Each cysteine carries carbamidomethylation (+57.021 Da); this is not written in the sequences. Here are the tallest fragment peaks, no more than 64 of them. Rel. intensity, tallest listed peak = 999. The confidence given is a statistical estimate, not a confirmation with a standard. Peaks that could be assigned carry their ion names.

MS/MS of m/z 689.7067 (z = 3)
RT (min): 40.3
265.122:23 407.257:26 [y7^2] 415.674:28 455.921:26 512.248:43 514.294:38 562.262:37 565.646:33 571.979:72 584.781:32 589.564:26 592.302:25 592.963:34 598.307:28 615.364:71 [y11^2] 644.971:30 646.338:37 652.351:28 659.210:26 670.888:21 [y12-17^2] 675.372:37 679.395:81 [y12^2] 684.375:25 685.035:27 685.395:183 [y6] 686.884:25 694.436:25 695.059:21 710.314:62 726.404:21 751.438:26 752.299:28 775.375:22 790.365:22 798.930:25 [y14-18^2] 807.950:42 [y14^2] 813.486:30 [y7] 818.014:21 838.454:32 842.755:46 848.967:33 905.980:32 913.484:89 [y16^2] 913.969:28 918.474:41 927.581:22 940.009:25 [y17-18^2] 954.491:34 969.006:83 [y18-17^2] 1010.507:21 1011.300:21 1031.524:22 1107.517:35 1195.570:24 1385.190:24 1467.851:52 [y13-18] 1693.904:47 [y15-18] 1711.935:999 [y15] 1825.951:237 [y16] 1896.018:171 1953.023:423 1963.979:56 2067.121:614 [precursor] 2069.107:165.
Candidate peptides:
1. IGANPEQQTTTLKPNSVIR | 90%
PTMs: none | Monoisotopic mass: 2066.1120 Da | Matched intensity: 55% | Bond coverage: 7 of 18 | Observed mass: 2066.098 Da

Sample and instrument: Proteolysis: trypsin. Acquisition instrument: timsTOF Pro.